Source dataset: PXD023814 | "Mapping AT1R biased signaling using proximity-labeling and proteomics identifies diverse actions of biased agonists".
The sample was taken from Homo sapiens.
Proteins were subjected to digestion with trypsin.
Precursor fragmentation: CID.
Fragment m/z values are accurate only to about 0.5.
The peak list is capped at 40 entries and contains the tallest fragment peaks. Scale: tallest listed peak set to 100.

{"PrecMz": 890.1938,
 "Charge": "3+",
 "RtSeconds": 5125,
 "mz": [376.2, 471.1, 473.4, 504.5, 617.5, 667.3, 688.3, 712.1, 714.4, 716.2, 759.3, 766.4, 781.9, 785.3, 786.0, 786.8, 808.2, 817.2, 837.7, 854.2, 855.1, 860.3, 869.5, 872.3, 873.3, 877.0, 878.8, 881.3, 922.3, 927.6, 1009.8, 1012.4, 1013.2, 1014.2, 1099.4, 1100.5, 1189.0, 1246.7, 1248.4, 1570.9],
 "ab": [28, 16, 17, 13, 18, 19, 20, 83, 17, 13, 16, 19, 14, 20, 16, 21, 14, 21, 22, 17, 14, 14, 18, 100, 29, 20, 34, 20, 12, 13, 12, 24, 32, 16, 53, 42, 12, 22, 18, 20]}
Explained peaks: y1 +K[TMT6plex] at 376.2, y2 +Q at 504.5, y3 +L at 617.5, y4 +A at 688.3, y7 +PVQ at 1012.4, y9 +FS at 1246.7, b2 +[TMT6plex]-QI at 471.1, b4 +PV at 667.3, b5 +V at 766.4, b11 2+ at 712.1, b12 2+ +F at 785.3, y8 or y18 2+ at 1099.4
Shortlist:
1. [TMT6plex]-QIPVVGSVLNWFSPVQALQK[TMT6plex] - 99%
Formula: C120[13C]8H204N28[15N]2O31 | Precursor mass error: +2.9 ppm | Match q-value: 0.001 | Source protein: Pyridoxal-dependent decarboxylase domain-containing protein 1 (PDXDC1, Q6P996)